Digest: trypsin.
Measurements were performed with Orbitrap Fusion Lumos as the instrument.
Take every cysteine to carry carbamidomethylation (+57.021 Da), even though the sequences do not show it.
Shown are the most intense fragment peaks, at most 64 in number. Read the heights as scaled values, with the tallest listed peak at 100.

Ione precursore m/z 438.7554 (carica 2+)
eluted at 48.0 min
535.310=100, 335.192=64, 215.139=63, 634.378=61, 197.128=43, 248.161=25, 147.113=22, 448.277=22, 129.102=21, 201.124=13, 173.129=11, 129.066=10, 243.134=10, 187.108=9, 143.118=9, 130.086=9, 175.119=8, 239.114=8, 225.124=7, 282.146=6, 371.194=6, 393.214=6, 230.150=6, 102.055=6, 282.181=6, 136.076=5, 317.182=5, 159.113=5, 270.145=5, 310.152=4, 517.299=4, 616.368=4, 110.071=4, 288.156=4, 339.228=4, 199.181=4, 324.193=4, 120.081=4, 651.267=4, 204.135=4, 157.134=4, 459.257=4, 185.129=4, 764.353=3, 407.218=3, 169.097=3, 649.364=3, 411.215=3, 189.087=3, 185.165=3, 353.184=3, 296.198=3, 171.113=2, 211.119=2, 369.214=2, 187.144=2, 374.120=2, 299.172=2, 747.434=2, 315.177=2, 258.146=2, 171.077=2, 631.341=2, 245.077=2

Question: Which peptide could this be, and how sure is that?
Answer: EIVSISTK
Estimated confidence: confident

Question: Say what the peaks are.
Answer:
| m/z | ion |
|---|---|
| 102.055 | a1 |
| 129.102 | y1-H2O |
| 130.086 | y1-NH3 |
| 147.113 | y1 |
| 159.113 | int VS-CO |
| 169.097 | int VS-H2O |
| 171.077 | int ST-H2O |
| 173.129 | int SI-CO |
| 187.108 | int VS |
| 189.087 | int ST |
| 201.124 | int SI |
| 215.139 | a2 |
| 225.124 | b2-H2O |
| 230.150 | y2-H2O |
| 243.134 | b2 |
| 248.161 | y2 |
| 270.145 | int SIS-H2O |
| 288.156 | int SIS |
| 317.182 | y3-H2O |
| 324.193 | b3-H2O |
| 335.192 | y3 |
| 448.277 | y4 |
| 517.299 | y5-H2O |
| 535.310 | y5 |
| 616.368 | y6-H2O |
| 634.378 | y6 |